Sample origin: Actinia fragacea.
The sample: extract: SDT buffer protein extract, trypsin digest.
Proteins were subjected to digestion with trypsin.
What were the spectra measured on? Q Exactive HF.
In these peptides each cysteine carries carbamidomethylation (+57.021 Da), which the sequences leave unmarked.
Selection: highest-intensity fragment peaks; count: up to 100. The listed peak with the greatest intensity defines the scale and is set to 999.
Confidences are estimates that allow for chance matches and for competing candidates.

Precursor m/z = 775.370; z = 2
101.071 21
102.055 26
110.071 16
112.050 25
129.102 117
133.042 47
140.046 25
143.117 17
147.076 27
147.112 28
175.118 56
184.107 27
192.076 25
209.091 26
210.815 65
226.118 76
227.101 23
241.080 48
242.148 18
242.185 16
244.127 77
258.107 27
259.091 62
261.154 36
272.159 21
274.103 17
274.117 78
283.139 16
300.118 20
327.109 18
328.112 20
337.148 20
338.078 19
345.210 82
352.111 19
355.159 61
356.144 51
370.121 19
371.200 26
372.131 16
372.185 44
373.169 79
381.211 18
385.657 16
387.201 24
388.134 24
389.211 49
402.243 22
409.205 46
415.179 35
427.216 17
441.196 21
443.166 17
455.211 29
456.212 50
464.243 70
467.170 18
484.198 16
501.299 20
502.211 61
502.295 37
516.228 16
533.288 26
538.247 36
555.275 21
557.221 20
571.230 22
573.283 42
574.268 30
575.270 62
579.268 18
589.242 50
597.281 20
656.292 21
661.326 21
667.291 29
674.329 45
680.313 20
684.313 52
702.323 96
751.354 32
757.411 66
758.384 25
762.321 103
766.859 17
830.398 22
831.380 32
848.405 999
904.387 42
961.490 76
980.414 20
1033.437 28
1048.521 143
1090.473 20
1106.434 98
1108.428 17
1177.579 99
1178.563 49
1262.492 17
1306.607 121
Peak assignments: [(175.118, "y1"), (464.243, "y4"), (579.268, "y5"), (680.313, "y6"), (751.354, "y7"), (848.405, "y8"), (961.490, "y9"), (1048.521, "y10"), (1306.607, "y12"), (244.127, "b2"), (373.169, "b3"), (502.211, "b4"), (589.242, "b5"), (702.323, "b6"), (830.398, "y8-H2O"), (831.380, "y8-NH3"), (226.118, "b2-H2O"), (227.101, "b2-NH3"), (355.159, "b3-H2O"), (356.144, "b3-NH3"), (484.198, "b4-H2O"), (571.230, "b5-H2O"), (684.313, "b6-H2O"), (674.329, "a6"), (766.859, "precursor-NH3^2"), (241.080, "EE-H2O internal"), (259.091, "EE internal"), (427.216, "ESIP internal"), (102.055, "Imm-E")]
ID: DKEESIPATDTTSR
Chance of being right: 0.99
Modifications: none
Backbone bonds with an ion: 10 of 13
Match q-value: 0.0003
From protein: Sister chromatid cohesion protein PDS5 homolog A-like isoform X1 (LOC116287800, A0A6P8H471)
Observed mass: 1548.725 Da